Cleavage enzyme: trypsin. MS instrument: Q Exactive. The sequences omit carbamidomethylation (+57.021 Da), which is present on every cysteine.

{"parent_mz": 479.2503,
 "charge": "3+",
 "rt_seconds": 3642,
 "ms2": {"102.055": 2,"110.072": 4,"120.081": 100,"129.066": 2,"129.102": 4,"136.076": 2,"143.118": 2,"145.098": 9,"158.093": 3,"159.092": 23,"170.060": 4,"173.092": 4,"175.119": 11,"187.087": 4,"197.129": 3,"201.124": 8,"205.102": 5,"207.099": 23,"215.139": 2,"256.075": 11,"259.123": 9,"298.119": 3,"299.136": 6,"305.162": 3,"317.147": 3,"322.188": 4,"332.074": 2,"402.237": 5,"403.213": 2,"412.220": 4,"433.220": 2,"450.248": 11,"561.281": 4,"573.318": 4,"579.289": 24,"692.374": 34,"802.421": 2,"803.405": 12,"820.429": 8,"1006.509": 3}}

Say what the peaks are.
120.081 [Imm-F] | 692.374 [y5] | 579.289 [y4] | 159.092 [Imm-W] | 803.405 [y6-NH3] | 175.119 [y1] | 450.248 [y3] | 145.098 [a2] | 820.429 [y6] | 299.136 [b4-H2O] | 322.188 [y2] | 412.220 [b5-H2O] | 173.092 [b2] | 561.281 [y4-H2O] | 1006.509 [y7] | 158.093 [y1-NH3] | 305.162 [y2-NH3] | 317.147 [b4] | 802.421 [y6-H2O] | 433.220 [y3-NH3] | 102.055 [Imm-E]

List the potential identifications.
1. TASGIWQLEQFR | confident

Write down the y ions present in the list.
y1, y2, y3, y4, y5, y6 and y7.

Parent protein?
TlpA family protein disulfide reductase (FUT82_04170, A0AAE6M6Z3, Treponema phagedenis), residues 35 to 46 (shared; other genes: 1).

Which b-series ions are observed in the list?
b2 and b4.

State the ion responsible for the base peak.
The signal at m/z 120.081 is annotated Imm-F: the immonium ion of phenylalanine.